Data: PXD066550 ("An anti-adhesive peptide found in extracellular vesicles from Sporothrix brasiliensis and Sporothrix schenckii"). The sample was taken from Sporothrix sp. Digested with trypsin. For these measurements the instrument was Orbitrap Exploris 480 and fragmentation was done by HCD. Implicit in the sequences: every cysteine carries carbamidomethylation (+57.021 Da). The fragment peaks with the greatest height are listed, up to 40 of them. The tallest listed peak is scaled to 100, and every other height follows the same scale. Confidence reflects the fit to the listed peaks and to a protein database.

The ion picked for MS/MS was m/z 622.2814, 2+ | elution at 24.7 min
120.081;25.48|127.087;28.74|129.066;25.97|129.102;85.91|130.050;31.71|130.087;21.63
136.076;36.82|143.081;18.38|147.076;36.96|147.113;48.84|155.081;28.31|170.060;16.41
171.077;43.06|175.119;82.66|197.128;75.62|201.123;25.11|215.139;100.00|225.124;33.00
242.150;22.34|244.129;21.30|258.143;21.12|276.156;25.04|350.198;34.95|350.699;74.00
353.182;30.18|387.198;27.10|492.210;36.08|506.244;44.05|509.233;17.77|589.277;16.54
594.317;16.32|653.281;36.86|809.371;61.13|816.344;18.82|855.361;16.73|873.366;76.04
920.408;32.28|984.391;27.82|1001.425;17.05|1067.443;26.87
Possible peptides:
1. ELQGYM[Oxidation]TEEK	99%
Modified residues: oxidation on M6; Formula: C52H82N12O21S; Theoretical neutral mass: 1242.5438 Da; Error: +3.6 ppm; Matched intensity: 52%; Bond coverage: 7 of 9; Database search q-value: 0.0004
Annotation:
120.081;25.48 "?"|127.087;28.74 "?"|129.066;25.97 "?"|129.102;85.91 "y1-H2O"|130.050;31.71 "?"|130.087;21.63 "y1-NH3"
136.076;36.82 "immonium Y"|143.081;18.38 "?"|147.076;36.96 "?"|147.113;48.84 "y1"|155.081;28.31 "?"|170.060;16.41 "?"
171.077;43.06 "?"|175.119;82.66 "?"|197.128;75.62 "?"|201.123;25.11 "?"|215.139;100.00 "a2"|225.124;33.00 "b2-H2O"
242.150;22.34 "int LQ"|244.129;21.30 "?"|258.143;21.12 "y2-H2O"|276.156;25.04 "y2"|350.198;34.95 "?"|350.699;74.00 "?"
353.182;30.18 "b3-H2O"|387.198;27.10 "?"|492.210;36.08 "y8-H2O^2"|506.244;44.05 "y4"|509.233;17.77 "?"|589.277;16.54 "?"
594.317;16.32 "?"|653.281;36.86 "y5"|809.371;61.13 "y7-CH4SO"|816.344;18.82 "y6"|855.361;16.73 "y7-H2O"|873.366;76.04 "y7"
920.408;32.28 "?"|984.391;27.82 "y8-NH3"|1001.425;17.05 "y8"|1067.443;26.87 "?"